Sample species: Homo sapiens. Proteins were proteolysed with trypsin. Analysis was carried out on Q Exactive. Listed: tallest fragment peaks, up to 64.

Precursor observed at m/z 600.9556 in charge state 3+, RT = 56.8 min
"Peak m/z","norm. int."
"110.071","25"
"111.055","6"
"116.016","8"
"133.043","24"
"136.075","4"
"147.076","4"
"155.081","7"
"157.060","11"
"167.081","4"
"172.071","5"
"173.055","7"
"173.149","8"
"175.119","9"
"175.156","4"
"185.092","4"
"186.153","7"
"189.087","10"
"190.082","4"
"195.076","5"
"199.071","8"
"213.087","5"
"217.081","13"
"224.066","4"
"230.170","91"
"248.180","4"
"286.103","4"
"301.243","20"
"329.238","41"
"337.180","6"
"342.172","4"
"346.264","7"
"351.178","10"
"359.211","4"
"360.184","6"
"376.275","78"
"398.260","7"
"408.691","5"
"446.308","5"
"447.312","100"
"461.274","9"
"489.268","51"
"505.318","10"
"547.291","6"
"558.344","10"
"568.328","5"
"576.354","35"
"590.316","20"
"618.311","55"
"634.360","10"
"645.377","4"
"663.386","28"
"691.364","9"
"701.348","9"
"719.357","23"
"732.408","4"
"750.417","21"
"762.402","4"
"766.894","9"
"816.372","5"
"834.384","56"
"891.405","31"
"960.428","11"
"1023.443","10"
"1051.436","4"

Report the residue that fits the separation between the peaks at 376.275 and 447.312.
Gap of 71.037 observed, consistent with residue mass 71.037 for alanine (A).

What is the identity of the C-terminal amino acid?
That is lysine (K).

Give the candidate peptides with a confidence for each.
(+229.16)-VC(+57.02)ETDGC(+57.02)SSEAK(+229.16)
Certainty: near certain, 99%
Lower-ranked matches: none in contention

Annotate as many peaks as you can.
y2 447.312, intact tag 230.170, y1 376.275, b5 834.384, b3 618.311, b2 489.268, b1 329.238, y3 576.354, b6 891.405, y4 663.386, immonium C(cam) 133.043, b4 719.357, y5 750.417, a3 590.316, a1 301.243, int. TD 217.081, y3-H2O 558.344, a7 1023.443, int. TD-CO 189.087, a4 691.364, a2 461.274, b4-H2O 701.348, int. TD-H2O 199.071, int. DG 173.055, b5-H2O 816.372, b7 1051.436, y5-H2O 732.408, y4-H2O 645.377

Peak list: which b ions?
b1, b2, b3, b4, b5, b6 and b7.